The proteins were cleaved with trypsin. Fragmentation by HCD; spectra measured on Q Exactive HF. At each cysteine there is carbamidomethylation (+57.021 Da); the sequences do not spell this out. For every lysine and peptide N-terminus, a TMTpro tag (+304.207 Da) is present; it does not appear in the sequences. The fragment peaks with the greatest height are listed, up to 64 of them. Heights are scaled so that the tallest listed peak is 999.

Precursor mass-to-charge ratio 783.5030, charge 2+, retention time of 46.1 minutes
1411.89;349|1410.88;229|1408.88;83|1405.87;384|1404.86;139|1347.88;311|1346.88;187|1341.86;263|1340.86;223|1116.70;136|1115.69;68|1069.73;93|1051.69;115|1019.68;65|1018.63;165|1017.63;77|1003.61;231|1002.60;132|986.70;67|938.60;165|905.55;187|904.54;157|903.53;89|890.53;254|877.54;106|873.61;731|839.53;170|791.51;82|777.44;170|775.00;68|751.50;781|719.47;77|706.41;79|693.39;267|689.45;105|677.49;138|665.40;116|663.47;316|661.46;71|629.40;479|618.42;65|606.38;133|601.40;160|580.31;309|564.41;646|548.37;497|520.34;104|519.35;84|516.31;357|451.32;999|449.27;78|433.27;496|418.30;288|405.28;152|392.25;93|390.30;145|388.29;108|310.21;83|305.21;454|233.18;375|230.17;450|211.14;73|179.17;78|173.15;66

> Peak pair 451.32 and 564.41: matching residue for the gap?
The step is 113.09; leucine or isoleucine (L/I) has residue mass 113.08 and matches it.

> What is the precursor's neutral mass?
Result 1564.991 Da; calc: (m/z − 1.00728) × 2.

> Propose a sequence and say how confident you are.
QM(ox)LPIVLK
How sure: 99%
Not ruled out: none close

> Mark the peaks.
451.32: y1 +K, 564.41: y2 +L, 663.47: y3 +V, 873.61: y5 +PI, 986.70: y6 +L, 433.27: b1 +Q, 580.31: b2 +M(ox), 693.39: b3 +L, 903.53: b5 +PI, 1002.60: b6 +V, 1115.69: b7 +L, 1069.73: y7-CH4SO, 1116.70: y7-NH3, 516.31: b2-CH4SO, 629.40: b3-CH4SO, 839.53: b5-CH4SO, 938.60: b6-CH4SO, 1051.69: b7-CH4SO, 405.28: a1, 665.40: a3, 751.50: p-CH4SO^2, 310.21: internal PIV, 305.21: tag ion

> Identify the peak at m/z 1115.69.
The ion b7 accounts for m/z 1115.69: the first 7 residues (QMLPIVL), charge 1+.

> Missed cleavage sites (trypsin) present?
No.

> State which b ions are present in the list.
b1, b2, b3, b5, b6 and b7.